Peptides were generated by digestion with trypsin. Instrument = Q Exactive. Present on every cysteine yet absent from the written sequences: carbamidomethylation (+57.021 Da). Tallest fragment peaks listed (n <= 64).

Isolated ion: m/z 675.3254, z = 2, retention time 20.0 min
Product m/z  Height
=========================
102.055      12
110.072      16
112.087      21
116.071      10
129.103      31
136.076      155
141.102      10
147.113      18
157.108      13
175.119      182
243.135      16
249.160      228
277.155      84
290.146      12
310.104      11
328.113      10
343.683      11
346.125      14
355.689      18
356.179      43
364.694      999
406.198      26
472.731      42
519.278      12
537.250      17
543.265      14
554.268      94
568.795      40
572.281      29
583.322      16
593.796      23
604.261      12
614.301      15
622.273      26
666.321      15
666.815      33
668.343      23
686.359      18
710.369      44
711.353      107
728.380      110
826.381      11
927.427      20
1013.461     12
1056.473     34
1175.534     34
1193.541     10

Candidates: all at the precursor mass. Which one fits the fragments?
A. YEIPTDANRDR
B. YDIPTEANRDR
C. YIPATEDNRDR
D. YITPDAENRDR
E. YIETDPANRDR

E, i.e. YIETDPANRDR. For the b and y ions, the match counts are 6 for A, 4 for B, 6 for C, 6 for D and 11 for E.

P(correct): 99%
Assignments:
ion	m/z
y1	175.119
y2	290.146
y6	728.380
y6²⁺	364.694
y8²⁺	472.731
y9²⁺	537.250
y10²⁺	593.796
b2	277.155
b3	406.198
b5	622.273
b10	1175.534
y1-H2O	157.108
y4-NH3	543.265
y5-NH3	614.301
y6-H2O	710.369
y6-NH3	711.353
y6-H2O²⁺	355.689
y6-NH3²⁺	356.179
y7-NH3	826.381
y8-NH3	927.427
y9-NH3	1056.473
b5-H2O	604.261
a2	249.160
p-H2O²⁺	666.321
p-NH3²⁺	666.815
internal IE	243.135
internal ETD-H2O	328.113
internal ETD	346.125
internal PANRD	554.268
Imm-E	102.055
Imm-R-NH3	112.087
Imm-Y	136.076